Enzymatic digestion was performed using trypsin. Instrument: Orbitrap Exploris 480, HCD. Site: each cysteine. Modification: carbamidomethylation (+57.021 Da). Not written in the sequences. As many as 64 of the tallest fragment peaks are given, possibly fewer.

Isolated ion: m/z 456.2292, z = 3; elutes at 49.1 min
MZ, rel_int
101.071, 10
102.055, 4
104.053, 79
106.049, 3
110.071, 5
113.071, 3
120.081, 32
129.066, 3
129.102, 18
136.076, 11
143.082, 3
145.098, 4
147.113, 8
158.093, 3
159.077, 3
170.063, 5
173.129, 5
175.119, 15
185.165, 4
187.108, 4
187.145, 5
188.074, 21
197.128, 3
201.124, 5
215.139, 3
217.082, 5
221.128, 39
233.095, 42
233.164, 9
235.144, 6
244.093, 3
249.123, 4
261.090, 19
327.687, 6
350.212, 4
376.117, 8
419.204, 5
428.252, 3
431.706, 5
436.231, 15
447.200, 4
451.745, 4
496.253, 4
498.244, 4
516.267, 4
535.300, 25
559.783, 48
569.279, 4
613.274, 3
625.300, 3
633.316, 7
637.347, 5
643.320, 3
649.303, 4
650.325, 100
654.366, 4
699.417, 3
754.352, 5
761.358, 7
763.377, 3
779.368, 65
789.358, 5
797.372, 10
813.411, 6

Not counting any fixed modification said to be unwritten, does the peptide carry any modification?
No, there is none to report.

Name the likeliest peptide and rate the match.
TFSEFTPPERR
How sure: high, 99%

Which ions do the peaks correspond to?
559.783 = y9++ | 221.128 = a2+ | 120.081 = immonium F | 175.119 = y1+ | 633.316 = y10++ | 327.687 = y5++ | 637.347 = y5-NH3+ | 249.123 = b2+ | 516.267 = y8++ | 102.055 = immonium E | 451.745 = y7++ | 654.366 = y5+ | 158.093 = y1-NH3+
Looks chimeric with: MEDVNFR, 2+, precursor 455.71. Ions: 261.090 = b2+ | 376.117 = b3+ | 436.231 = y3+ | 535.300 = y4+ | 650.325 = y5+ | 779.368 = y6+